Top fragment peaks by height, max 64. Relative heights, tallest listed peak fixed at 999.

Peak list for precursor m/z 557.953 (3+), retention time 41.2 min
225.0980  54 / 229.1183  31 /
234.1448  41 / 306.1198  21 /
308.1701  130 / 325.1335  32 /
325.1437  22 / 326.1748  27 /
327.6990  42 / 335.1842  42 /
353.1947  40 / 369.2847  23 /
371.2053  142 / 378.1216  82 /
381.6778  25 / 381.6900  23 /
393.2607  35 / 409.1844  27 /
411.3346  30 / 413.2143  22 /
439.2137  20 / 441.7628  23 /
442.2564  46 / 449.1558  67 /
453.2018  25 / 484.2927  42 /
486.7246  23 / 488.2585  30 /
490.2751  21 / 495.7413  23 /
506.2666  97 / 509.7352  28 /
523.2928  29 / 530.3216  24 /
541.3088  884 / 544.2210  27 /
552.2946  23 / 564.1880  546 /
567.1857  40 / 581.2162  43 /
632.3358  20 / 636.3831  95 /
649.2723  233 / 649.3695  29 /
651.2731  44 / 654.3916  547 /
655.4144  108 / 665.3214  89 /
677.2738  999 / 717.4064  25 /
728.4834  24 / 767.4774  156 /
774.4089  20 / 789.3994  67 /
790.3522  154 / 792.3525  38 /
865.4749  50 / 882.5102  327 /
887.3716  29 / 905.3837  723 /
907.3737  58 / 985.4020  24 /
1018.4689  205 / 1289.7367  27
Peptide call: C[+39.9949]PHADILDILGIHSK (70%)
Measured neutral mass: 1670.837 Da
Interpreted peaks: 225.10 -> internal HS, 229.12 -> internal DI, 234.14 -> y2, 308.17 -> internal GIH, 327.70 -> y6²⁺, 353.19 -> y3-H2O, 371.21 -> y3, 378.12 -> b3, 441.76 -> y8²⁺, 449.16 -> b4, 453.20 -> b8²⁺, 484.29 -> y4, 509.74 -> b9²⁺, 523.29 -> y5-H2O, 541.31 -> y5, 564.19 -> b5, 636.38 -> y6-H2O, 649.27 -> a6, 654.39 -> y6, 677.27 -> b6, 767.48 -> y7, 790.35 -> b7, 865.47 -> y8-NH3, 882.51 -> y8, 887.37 -> b8-H2O, 905.38 -> b8, 1018.47 -> b9

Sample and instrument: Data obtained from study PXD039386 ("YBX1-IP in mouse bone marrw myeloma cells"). Sample organism: Mus musculus. Recorded for this sample: material: bone marrow myeloma cells; treatment: immunoprecipitation with anti-YBX1 antibody; extract: YBX1 immunoprecipitate, in-gel trypsin digest. Peptides were produced with trypsin as the protease. Acquisition: CID on Q Exactive HF.